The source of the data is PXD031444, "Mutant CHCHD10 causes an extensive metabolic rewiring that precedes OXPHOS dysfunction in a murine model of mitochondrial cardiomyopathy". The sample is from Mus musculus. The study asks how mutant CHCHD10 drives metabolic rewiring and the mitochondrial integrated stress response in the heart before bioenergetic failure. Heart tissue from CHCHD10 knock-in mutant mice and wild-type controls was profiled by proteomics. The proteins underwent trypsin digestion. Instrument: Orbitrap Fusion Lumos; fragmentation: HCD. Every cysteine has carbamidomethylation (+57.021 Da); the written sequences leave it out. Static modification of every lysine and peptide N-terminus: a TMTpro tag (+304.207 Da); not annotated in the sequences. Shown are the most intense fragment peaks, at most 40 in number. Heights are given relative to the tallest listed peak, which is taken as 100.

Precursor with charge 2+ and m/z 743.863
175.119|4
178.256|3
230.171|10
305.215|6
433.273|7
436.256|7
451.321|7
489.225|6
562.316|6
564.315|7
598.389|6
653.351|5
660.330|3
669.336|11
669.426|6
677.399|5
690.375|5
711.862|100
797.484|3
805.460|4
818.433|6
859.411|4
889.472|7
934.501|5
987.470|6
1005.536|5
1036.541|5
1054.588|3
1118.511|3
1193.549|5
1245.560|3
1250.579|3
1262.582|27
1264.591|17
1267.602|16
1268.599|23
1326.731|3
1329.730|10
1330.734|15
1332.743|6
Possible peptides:
1. MQLQEACM(+15.99)R - strong
PTMs: oxidation on M8
Elemental formula: C53[13C]7H104N16[15N]2O19S3
Theoretical neutral mass: 1485.7063 Da
Backbone bonds with an ion: 7 of 8
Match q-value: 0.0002
Protein's organism: Mus musculus
Residues the ladder does not order: C7-M8
Peak labels:
175.119|4 (y1)
178.256|3 (none)
230.171|10 (none)
305.215|6 (cleaved tag)
433.273|7 (none)
436.256|7 (b1)
451.321|7 (none)
489.225|6 (y4-CH4SO)
562.316|6 (none)
564.315|7 (b2)
598.389|6 (none)
653.351|5 (none)
660.330|3 (none)
669.336|11 (none)
669.426|6 (none)
677.399|5 (b3)
690.375|5 (none)
711.862|100 (prec-CH4SO++)
797.484|3 (none)
805.460|4 (b4)
818.433|6 (none)
859.411|4 (y7-CH4SO)
889.472|7 (none)
934.501|5 (b5)
987.470|6 (y8-CH4SO)
1005.536|5 (b6)
1036.541|5 (none)
1054.588|3 (none)
1118.511|3 (none)
1193.549|5 (none)
1245.560|3 (none)
1250.579|3 (none)
1262.582|27 (none)
1264.591|17 (none)
1267.602|16 (none)
1268.599|23 (none)
1326.731|3 (none)
1329.730|10 (none)
1330.734|15 (none)
1332.743|6 (none)
Further peaks fit a co-eluting peptide: QEQQAFK (2+, m/z 743.93): y1 451.321, b2 562.316, y2 598.389, y3 669.426, b3 690.375, y4 797.484, b4 818.433, b5 889.472, b6 1036.541, y6 1054.588